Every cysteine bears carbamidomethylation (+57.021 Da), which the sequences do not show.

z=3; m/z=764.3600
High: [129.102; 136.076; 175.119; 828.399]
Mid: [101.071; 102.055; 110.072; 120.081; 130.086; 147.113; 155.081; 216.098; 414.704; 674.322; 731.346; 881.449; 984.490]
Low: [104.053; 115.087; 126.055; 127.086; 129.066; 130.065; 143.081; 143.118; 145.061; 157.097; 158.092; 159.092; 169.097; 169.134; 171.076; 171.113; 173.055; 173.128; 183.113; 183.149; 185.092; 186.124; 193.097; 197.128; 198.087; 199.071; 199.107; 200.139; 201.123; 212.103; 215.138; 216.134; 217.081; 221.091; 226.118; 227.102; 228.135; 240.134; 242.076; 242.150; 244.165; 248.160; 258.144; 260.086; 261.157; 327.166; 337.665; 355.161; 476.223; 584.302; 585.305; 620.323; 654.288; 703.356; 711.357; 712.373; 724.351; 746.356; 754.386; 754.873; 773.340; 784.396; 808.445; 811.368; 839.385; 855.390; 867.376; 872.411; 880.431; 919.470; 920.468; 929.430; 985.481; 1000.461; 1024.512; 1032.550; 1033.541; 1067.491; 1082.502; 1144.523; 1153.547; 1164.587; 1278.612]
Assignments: 102.055 -> E immonium, 136.076 -> Y immonium, 158.092 -> y1-NH3, 159.092 -> W immonium, 175.119 -> y1, 183.113 -> b2-NH3, 198.087 -> GAS-H2O internal, 200.139 -> b2, 216.098 -> GAS internal, 228.135 -> VGA internal, 337.665 -> y5++, 414.704 -> y7++, 476.223 -> y3, 654.288 -> b13++, 674.322 -> y5, 731.346 -> y6, 773.340 -> b7, 811.368 -> y7-NH3, 828.399 -> y7, 855.390 -> b8-NH3, 872.411 -> b8, 929.430 -> b9, 984.490 -> y9, 1000.461 -> b10, 1144.523 -> b12
Suggested sequence: KAENNSEVGASGYGVPGPTWDR
Match confidence: firm, 99%
Modifications: none; Elemental formula: C98H147N29O35; Calculated mass: 2290.0614 Da; Error: -1.4 ppm; Share of listed intensity explained: 39%; Cleavages seen: 12 of 21; Protein: ATP-dependent RNA helicase A (DHX9, Q08211); Species: Homo sapiens; Neutral mass: 2290.058 Da; Order not fixed by the main ion series: K1-A2, E3-E7, S11-G12, G14-V15, P18-T19, W20-D21

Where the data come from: Species: Homo sapiens. Conditions of this sample: material: peripheral blood mononuclear cells; treatment: inflammatory stimulation; extract: nuclear proteins; method: Q Exactive LC-MS/MS. Fragmentation was carried out by HCD.